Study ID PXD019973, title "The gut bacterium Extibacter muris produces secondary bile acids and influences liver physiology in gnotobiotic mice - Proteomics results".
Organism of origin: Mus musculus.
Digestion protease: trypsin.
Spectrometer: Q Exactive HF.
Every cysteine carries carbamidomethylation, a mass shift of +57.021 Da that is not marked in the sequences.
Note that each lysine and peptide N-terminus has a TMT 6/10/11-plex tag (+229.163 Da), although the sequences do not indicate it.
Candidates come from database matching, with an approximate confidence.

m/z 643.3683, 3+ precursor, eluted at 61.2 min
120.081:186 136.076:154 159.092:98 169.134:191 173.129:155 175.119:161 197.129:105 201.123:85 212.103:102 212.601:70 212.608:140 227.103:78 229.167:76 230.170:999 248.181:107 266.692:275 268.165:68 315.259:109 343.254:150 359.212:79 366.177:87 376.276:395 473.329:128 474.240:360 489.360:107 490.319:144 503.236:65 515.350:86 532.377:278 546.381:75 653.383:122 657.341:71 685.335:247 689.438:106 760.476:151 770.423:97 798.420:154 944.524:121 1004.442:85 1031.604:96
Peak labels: 175.119 (y1 +R) | 532.377 (y2 +K) | 266.692 (y2^2) | 1031.604 (y7) | 359.212 (b1 +E) | 474.240 (b2 +D) | 685.335 (b4 +PN) | 798.420 (b5 +L) | 515.350 (y2-NH3) | 657.341 (a4) | 770.423 (a5) | 230.170 (cleaved tag)
What it could be: {"EDPNLVPSISN[Deamidated]KR": 0.99}
Modified residues: deamidation on N11
Mass error: +2.6 ppm
Bond coverage: 7 of 12
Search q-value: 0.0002
Measured neutral mass: 1927.083 Da
Order taken from the database: P3-N4, P7-N11